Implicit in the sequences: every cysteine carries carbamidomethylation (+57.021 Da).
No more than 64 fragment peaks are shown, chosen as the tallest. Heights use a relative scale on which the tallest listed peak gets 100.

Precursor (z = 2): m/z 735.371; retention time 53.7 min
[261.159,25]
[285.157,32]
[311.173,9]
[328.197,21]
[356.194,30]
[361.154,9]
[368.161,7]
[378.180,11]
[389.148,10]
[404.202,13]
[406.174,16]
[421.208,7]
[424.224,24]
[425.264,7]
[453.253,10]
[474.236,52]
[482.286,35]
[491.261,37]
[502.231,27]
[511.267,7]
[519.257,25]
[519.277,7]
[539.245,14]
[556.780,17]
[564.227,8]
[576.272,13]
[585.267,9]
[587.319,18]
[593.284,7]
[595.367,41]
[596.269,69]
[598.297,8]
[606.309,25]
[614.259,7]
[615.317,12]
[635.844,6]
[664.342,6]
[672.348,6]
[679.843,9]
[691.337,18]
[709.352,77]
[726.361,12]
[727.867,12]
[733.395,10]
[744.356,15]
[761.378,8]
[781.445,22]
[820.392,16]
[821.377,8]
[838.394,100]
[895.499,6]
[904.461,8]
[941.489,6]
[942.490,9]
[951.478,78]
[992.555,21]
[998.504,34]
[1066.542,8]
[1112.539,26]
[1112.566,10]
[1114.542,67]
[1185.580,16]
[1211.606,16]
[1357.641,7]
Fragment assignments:
261.159 → y2
424.224 → y3
539.245 → y4
596.269 → y5
709.352 → y6
838.394 → y7
951.478 → y8
1114.542 → y9
1185.580 → y10
285.157 → b3
356.194 → b4
519.257 → b5
761.378 → b7
691.337 → y6-18
820.392 → y7-18
821.377 → y7-17
502.231 → b5-17
615.317 → b6-17
744.356 → b7-17
328.197 → a4
491.261 → a5
726.361 → prec-18^2
406.174 → internal GNAY
Assignment: LGNAYLELGDYNK
Match confidence: almost certain, 99%
Modified residues: none
Elemental formula: C66H100N16O22
Calculated monoisotopic mass: 1468.7198 Da
Explained intensity: 57%
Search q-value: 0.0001
Observed mass: 1468.727 Da
Order taken from the database: L1-N3, N12-K13

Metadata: The sample derives from Adineta vaga. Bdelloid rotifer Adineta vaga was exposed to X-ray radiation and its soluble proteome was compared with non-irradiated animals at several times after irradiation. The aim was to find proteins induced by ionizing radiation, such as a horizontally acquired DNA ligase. Conditions of this sample: material: whole animal soluble protein extract. Proteolysis: trypsin. Spectrometer: timsTOF Pro.